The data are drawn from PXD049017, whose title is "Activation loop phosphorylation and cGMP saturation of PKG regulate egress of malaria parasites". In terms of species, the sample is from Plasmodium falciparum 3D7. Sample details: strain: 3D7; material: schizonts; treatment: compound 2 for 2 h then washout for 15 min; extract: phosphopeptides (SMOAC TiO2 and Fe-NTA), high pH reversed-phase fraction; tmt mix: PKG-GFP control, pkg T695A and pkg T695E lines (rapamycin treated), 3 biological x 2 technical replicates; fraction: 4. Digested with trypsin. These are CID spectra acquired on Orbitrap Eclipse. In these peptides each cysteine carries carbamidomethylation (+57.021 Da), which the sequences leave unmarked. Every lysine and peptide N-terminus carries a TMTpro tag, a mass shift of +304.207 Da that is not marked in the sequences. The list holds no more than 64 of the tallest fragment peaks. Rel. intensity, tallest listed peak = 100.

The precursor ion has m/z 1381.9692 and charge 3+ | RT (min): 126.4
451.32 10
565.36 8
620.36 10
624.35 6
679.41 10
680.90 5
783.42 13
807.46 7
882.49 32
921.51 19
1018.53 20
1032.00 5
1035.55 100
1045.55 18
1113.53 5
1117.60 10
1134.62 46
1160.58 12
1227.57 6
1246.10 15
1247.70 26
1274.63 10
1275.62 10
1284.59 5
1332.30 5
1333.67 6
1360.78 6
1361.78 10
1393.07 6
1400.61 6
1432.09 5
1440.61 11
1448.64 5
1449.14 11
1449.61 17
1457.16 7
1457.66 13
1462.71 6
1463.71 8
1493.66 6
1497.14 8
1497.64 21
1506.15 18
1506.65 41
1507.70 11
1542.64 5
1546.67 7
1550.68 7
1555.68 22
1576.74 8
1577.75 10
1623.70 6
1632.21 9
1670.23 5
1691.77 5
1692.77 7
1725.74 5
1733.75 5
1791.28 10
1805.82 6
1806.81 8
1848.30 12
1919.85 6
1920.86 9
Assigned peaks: 1035.55 is y6 | 1134.62 is y7 | 882.49 is b5 | 1247.70 is y8 | 1018.53 is y6-NH3 | 921.51 is y5 | 1045.55 is b6 | 783.42 is b4 | 1160.58 is b7 | 620.36 is b3 | 1117.60 is y7-NH3 | 1275.62 is b8 13C | 679.41 is y3 | 1274.63 is b8 | 451.32 is y1 | 1577.75 is b11 13C | 1920.86 is b14 13C | 565.36 is y2 | 1463.71 is b10 13C | 1576.74 is b11 | 1806.81 is b13 13C | 1692.77 is b12 13C | 807.46 is y4 | 624.35 is y8++ | 1462.71 is b10 | 1919.85 is b14 | 1805.82 is b13 | 1360.78 is y9 | 680.90 is y9++ | 1691.77 is b12 | 1284.59 is y18++
Ranked matches: {"SIDYVYDNTSNDNNYFT(ph)DEELLVNNQNNK": "toss-up, 60%", "SIDYVYDNTSNDNNY(ph)FTDEELLVNNQNNK": "toss-up, 40%"}
Protein's organism: Plasmodium falciparum | Precursor neutral mass: 4142.886 Da